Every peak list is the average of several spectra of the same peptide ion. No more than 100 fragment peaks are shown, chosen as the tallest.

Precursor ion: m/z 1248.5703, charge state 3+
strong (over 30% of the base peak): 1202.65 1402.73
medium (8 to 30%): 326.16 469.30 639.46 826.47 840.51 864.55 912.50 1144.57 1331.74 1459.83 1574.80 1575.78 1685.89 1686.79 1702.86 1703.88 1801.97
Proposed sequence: ETTLEHEATMSATPVN(deam)TQVQDQEPLEEIEDTEK 0.40; alternatively ETTLEHEATMSATPVNTQ(deam)VQDQEPLEEIEDTEK 0.20; alternatively ETTLEHEATMSATPVNTQVQ(deam)DQEPLEEIEDTEK 0.15; alternatively ETTLEHEATMSATPVNTQVQDQ(deam)EPLEEIEDTEK 0.10
Peak identities for the first candidate:
840.51,b7
1202.65,y10
1331.74,y11
1402.73,b13
1459.83,y12
1574.80,y13
1575.78,y13 iso1
1685.89,y14-NH3
1686.79,y14-NH3 iso1
1702.86,y14
1703.88,y14 iso1
1801.97,y15

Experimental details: Origin (species): Zea mays. Fragmentation | HCD. Fragment masses are of low resolution, good to about 0.5 m/z.